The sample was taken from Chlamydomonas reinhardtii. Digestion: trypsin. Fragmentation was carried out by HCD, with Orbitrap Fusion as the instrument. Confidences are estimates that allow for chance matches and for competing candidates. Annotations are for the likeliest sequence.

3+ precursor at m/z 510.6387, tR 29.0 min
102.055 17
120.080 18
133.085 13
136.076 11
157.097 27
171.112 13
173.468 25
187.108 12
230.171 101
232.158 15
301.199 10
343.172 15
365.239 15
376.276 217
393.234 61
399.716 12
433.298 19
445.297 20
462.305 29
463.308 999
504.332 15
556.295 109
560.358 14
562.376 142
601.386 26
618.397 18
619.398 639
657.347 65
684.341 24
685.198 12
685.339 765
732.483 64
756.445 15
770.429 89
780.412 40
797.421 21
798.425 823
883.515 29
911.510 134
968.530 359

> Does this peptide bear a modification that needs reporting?
Yes, the peptide carries a TMT 6/10/11-plex tag on the N-terminus and a TMT 6/10/11-plex tag on K9.

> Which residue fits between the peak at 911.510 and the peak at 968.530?
The residue matching the gap of 57.020 is glycine (G), residue mass 57.021.

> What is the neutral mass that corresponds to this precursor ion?
Taking the proton mass 1.00728 off the m/z and then multiplying by 3 gives 1528.894 Da.

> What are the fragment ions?
* 102.055 = immonium E
* 136.076 = immonium Y
* 157.097 = internal-GV
* 171.112 = internal-LG
* 187.108 = internal-VS
* 230.171 = cleaved tag
* 232.158 = y2²⁺
* 301.199 = y4-H2O²⁺
* 365.239 = a1
* 376.276 = y1
* 393.234 = b1
* 445.297 = y2-H2O
* 463.308 = y2
* 556.295 = b2
* 562.376 = y3
* 601.386 = y4-H2O
* 619.398 = y4
* 657.347 = a3
* 685.339 = b3
* 732.483 = y5
* 770.429 = a4
* 780.412 = b4-H2O
* 798.425 = b4
* 883.515 = a5
* 911.510 = b5
* 968.530 = b6

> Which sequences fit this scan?
[TMT6plex]-YYELLGVSK[TMT6plex]
Match probability: 99%

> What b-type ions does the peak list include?
b1, b2, b3, b4, b5 and b6.